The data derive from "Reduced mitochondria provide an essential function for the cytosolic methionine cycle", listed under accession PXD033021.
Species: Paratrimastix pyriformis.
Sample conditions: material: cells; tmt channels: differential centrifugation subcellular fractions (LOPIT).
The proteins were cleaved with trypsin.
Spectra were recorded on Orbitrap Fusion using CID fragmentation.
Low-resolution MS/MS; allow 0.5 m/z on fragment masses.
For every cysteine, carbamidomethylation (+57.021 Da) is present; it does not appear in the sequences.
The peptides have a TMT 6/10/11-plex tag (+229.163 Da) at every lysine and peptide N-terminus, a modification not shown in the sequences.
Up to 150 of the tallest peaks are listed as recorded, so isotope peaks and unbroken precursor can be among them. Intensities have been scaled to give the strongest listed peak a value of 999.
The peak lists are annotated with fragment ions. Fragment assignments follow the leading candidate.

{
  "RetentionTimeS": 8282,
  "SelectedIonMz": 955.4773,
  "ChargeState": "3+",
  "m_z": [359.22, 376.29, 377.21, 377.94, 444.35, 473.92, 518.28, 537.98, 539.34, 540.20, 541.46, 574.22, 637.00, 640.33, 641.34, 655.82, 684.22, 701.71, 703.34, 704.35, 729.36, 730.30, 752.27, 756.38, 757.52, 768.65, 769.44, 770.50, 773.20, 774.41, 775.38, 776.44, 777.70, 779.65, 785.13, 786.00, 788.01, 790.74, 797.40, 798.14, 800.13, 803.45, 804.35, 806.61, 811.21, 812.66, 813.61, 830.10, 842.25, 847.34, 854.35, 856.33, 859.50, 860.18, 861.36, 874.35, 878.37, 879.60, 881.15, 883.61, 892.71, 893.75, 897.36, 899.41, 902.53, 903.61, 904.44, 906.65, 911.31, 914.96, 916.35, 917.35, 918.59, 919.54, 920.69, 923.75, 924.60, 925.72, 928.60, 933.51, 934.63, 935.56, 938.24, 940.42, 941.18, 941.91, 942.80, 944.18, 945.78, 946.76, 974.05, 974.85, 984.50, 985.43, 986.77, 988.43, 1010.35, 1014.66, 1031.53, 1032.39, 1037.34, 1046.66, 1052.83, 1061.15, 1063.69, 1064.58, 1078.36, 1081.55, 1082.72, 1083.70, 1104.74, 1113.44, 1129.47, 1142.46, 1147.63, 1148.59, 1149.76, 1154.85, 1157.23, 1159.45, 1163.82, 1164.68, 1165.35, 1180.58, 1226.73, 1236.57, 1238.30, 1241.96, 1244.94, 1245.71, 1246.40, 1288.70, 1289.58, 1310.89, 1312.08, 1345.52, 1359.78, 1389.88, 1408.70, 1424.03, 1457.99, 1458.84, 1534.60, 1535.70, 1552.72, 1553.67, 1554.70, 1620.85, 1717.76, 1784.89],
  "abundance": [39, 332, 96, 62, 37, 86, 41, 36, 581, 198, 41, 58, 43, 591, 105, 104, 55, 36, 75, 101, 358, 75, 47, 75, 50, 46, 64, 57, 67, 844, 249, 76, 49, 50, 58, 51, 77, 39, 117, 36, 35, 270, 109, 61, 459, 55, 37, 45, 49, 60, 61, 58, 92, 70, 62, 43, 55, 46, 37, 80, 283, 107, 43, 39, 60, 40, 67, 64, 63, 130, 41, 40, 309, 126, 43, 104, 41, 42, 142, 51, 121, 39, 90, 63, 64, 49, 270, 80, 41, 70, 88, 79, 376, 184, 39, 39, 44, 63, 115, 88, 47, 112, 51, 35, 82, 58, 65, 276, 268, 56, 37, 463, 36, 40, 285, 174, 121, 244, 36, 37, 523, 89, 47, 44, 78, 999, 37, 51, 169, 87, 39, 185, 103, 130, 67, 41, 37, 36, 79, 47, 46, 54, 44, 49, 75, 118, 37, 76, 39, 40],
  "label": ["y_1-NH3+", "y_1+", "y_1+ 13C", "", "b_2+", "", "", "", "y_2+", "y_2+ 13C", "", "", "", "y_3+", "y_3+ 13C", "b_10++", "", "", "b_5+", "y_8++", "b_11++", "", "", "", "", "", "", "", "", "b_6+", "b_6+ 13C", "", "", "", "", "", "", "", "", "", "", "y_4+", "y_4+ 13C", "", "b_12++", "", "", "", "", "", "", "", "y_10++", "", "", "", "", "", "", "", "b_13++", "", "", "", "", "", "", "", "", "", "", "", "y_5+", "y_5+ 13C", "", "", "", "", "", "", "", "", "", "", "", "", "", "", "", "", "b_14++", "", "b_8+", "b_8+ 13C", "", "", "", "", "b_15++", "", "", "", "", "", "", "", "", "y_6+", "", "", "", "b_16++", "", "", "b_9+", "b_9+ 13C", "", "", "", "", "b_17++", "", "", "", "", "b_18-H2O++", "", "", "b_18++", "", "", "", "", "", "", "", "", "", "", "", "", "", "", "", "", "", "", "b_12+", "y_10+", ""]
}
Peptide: TISATAPIYYM[+15.9949]YYYDYTYK
ID confidence: firm
Modified residues: oxidation on M11
Monoisotopic mass: 2863.4072 Da
Mass error: +1.0 ppm
Matched intensity: 54%
Bond coverage: 14 of 18
From protein: Tenascin (PAPYR_951, A0ABQ8UT77)
Location: 1775-1793
Organism: Paratrimastix pyriformis
Measured neutral mass: 2863.410 Da